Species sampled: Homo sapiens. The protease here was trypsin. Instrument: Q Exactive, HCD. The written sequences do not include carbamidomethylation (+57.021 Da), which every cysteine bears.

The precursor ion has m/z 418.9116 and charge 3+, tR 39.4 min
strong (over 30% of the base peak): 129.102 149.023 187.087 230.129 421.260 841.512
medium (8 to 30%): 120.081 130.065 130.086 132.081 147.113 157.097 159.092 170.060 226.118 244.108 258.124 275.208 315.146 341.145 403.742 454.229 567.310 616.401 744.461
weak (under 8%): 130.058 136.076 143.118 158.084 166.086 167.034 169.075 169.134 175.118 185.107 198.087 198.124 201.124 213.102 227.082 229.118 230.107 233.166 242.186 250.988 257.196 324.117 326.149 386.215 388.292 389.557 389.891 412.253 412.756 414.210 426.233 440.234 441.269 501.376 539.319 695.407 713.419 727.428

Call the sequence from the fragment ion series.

The precursor ion (m/z 418.9116, charge 3+) has a neutral mass of 1253.713 Da.

y ions in order from the C-terminus, measured from water plus a proton (19.018):
y1 147.113: +128.095 = K
y2 275.208: +128.095 = K
y3 388.292: +113.084 = L/I
y4 501.376: +113.084 = L/I
y5 616.401: +115.025 = D
y6 744.461: +128.060 = Q
y7 841.512: +97.051 = P
MH+ - last y ion: 413.21 = a gap of unknown composition

The b-ion series, read from the N-terminus, with a start of 1.007 (one proton):
b2 258.124: +257.117 = a gap (could be A + W, or E + Q, in either order)
b3 315.146: +57.022 = G
b4 414.210: +99.064 = V

Result: [257.117]GVPQDLLKK, incomplete where a mass is shown. L stands for leucine or isoleucine, which have the same mass.

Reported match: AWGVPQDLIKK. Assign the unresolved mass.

AW weighs 257.116, for the gap of 257.117.
Peptide mass: 1253.713 Da (calculated).

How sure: 99%
Labelled peaks: 129.102 = y1-H2O, 130.086 = y1-NH3, 147.113 = y1, 159.092 = immonium W, 230.129 = a2, 257.196 = y2-H2O, 258.124 = b2, 275.208 = y2, 315.146 = b3, 341.145 = internal PQD, 386.215 = a4, 388.292 = y3, 412.253 = y7-H2O²⁺, 414.210 = b4, 421.260 = y7²⁺, 454.229 = internal PQDL, 501.376 = y4, 567.310 = internal PQDLI, 616.401 = y5, 695.407 = internal PQDLIK, 727.428 = y6-NH3, 744.461 = y6, 841.512 = y7